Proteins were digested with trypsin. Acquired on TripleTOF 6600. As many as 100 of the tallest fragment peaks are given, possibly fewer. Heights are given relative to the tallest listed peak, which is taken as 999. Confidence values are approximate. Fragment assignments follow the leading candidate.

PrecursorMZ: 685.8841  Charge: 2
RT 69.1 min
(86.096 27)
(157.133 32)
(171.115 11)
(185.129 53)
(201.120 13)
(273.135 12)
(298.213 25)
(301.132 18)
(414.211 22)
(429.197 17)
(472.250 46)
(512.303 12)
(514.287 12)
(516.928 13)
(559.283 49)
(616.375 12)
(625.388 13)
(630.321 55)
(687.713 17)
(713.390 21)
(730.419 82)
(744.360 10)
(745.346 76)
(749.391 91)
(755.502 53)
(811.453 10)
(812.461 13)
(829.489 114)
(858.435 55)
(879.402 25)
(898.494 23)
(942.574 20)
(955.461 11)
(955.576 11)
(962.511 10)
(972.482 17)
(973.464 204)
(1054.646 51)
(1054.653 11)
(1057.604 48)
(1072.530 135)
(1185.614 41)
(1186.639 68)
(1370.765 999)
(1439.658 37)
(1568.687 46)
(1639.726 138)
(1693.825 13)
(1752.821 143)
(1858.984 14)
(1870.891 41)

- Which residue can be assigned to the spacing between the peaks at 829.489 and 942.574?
  The gap equals 113.085 and corresponds to leucine or isoleucine (L/I), which has a residue mass of 113.084.

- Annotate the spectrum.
  616.375: y5
730.419: y6
829.489: y7
942.574: y8
1057.604: y9
1186.639: y10
185.129: b2
429.197: b4
955.461: b9
713.390: y6-NH3
812.461: y7-NH3
157.133: a2
1370.765: p
86.096: imm(L/I)

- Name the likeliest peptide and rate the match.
  ALEDIVNAEIRK - confident, 99%
Another precursor seems to contribute: AIIVDLNASPEAR [z=2] - b3 298.213, y4 472.250, y5 559.283, b6 625.388, y6 630.321, y7 744.360